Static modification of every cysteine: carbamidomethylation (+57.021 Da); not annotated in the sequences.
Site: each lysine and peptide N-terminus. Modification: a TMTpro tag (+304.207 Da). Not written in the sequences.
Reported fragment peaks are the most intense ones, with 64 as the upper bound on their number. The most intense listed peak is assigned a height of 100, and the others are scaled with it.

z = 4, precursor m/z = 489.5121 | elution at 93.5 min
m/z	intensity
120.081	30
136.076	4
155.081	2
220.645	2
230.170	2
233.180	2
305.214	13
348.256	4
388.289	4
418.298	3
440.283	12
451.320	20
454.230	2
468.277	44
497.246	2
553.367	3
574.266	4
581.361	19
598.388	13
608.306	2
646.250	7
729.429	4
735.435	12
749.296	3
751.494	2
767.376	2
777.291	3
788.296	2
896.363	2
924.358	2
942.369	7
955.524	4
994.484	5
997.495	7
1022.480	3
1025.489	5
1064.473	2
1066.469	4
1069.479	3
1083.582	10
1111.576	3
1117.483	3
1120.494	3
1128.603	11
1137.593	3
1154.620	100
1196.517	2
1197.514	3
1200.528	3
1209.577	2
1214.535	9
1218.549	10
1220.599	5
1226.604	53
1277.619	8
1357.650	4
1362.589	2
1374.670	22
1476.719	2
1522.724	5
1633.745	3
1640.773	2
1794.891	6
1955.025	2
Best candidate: YLPGPLQDMFK and a calcium ion in place of two protons (+37.947 Da), position not fixed by the fragments - high, 90%
Measured neutral mass: 1954.019 Da
Identified fragments:
b8: 1226.604
b1: 468.277
Imm-F: 120.081
y9: 1374.670
y1: 451.320
b2: 581.361
y2: 598.388
intact tag: 305.214
a1: 440.283
b4: 735.435
y8: 1277.619
internal PGPLQD(ca): 646.250
y7: 1220.599
Imm-Y: 136.076
b9: 1357.650
y3: 729.429
a2: 553.367
internal PG: 155.081
b8-NH3: 1209.577
p: 1955.025

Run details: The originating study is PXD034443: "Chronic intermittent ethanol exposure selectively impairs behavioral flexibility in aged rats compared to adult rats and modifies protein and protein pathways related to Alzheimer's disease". This one is from Rattus norvegicus. Sample details: material: hippocampus; time: aged (70 weeks old at start); tmt mix: ethanol gavage and water gavage rats; fraction: 18. Digestion: trypsin. Measurements were performed with Q Exactive HF as the instrument.